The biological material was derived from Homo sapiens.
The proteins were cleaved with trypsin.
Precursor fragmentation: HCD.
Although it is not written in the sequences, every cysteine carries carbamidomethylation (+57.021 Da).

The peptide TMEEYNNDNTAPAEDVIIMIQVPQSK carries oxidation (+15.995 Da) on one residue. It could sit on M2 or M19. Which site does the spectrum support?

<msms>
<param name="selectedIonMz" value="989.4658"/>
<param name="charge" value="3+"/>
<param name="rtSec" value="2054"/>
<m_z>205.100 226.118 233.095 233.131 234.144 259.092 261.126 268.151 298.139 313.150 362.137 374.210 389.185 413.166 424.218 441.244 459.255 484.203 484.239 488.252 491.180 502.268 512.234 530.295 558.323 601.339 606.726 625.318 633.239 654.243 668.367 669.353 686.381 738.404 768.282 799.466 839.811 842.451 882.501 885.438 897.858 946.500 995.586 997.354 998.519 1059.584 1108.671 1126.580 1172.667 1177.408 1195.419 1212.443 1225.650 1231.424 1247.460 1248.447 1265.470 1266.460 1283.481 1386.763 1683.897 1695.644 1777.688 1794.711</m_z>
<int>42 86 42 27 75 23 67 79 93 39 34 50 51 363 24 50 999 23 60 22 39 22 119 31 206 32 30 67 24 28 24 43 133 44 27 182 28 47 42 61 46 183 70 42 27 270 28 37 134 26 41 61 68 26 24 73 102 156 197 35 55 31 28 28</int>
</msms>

The signal assigned to y8 at 946.500, y9 at 1059.584 and b11 at 1283.481 is compatible with M19 and not with M2. Result: site M19, TMEEYNNDNTAPAEDVIIM[Oxidation]IQVPQSK.

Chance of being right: 99%
Peak labels: 205.100 a2 | 226.118 internal PQ | 233.095 b2 | 233.131 internal IM[Oxidation]-CO | 234.144 y2 | 259.092 internal EE | 261.126 internal IM[Oxidation] | 298.139 internal PAE | 313.150 internal PQS | 362.137 b3 | 374.210 internal IIM[Oxidation] | 389.185 internal M[Oxidation]IQ | 413.166 internal PAED | 441.244 y4-H2O | 459.255 y4 | 488.252 internal M[Oxidation]IQV | 491.180 b4 | 502.268 internal IM[Oxidation]IQ | 512.234 internal PAEDV | 530.295 y9^2 | 558.323 y5 | 625.318 internal PAEDVI | 654.243 b5 | 668.367 y6-H2O | 669.353 y6-NH3 | 686.381 y6 | 768.282 b6 | 799.466 y7 | 842.451 y15^2 | 882.501 y8-CH4SO | 946.500 y8 | 995.586 y9-CH4SO | 997.354 b8 | 1059.584 y9 | 1108.671 y10-CH4SO | 1172.667 y10 | 1195.419 b10-NH3 | 1212.443 b10 | 1265.470 b11-H2O | 1266.460 b11-NH3 | 1283.481 b11 | 1386.763 y12 | 1683.897 y15 | 1695.644 b15 | 1777.688 b16-NH3 | 1794.711 b16